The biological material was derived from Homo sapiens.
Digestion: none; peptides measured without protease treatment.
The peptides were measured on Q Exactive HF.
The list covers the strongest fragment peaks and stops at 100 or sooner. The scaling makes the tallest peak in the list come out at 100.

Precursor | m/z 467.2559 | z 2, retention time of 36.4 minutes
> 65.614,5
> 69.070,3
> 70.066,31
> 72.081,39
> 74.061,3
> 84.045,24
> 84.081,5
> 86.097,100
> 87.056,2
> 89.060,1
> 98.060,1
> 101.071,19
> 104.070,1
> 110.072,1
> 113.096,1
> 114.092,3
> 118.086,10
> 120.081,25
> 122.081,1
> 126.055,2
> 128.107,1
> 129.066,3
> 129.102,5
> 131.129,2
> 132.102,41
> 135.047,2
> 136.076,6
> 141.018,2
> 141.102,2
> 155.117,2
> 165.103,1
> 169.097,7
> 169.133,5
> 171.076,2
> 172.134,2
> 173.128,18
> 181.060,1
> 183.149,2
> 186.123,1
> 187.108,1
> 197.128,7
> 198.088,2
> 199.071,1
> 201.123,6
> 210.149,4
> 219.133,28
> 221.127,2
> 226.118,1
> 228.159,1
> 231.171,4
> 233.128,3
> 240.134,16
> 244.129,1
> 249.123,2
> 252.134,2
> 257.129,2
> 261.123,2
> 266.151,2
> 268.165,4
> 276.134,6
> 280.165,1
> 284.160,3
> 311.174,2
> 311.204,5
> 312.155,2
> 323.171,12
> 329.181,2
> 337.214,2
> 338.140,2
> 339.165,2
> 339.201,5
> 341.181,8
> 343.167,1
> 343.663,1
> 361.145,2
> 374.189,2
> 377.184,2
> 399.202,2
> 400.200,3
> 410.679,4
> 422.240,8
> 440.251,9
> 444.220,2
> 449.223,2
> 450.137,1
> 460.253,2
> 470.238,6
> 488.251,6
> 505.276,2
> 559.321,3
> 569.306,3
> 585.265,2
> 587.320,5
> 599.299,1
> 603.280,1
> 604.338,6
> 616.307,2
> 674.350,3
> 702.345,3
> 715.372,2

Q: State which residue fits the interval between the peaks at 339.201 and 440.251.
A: Between the peaks lies a gap of 101.050, matching threonine (T), for which the residue mass is 101.048.

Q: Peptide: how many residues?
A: Number of residues: 9.

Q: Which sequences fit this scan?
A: VPAATFQSI
Posterior probability: 0.99
Alternative assignments: none found

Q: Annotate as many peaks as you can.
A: y1 at 132.102, y2 at 219.133, b2 at 197.128, b3 at 268.165, b4 at 339.201, b5 at 440.251, b6 at 587.320, b7 at 715.372, y1-H2O at 114.092, y2-H2O at 201.123, y3-H2O at 329.181, b5-H2O at 422.240, b6-H2O at 569.306, a2 at 169.133, a4 at 311.204, a6 at 559.321, internal PA-CO at 141.102, internal PA at 169.097, internal TF-CO at 221.127, internal AAT-H2O at 226.118, internal PAA at 240.134, internal AAT at 244.129, internal TF at 249.123, internal FQ at 276.134, internal PAAT at 341.181, internal TFQ at 377.184, internal PAATF at 488.251, internal PAATFQ at 616.307, imm P at 70.066, imm V at 72.081, imm T at 74.061, imm Q-NH3 at 84.045, imm L/I at 86.097, imm Q at 101.071, imm F at 120.081

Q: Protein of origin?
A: E1A-binding protein p400 (EP400, Q96L91), residues 2642 to 2650.

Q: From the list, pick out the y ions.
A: y1 and y2.

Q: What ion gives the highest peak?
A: That's imm L/I at m/z 86.097, in other words the immonium ion of leucine or isoleucine.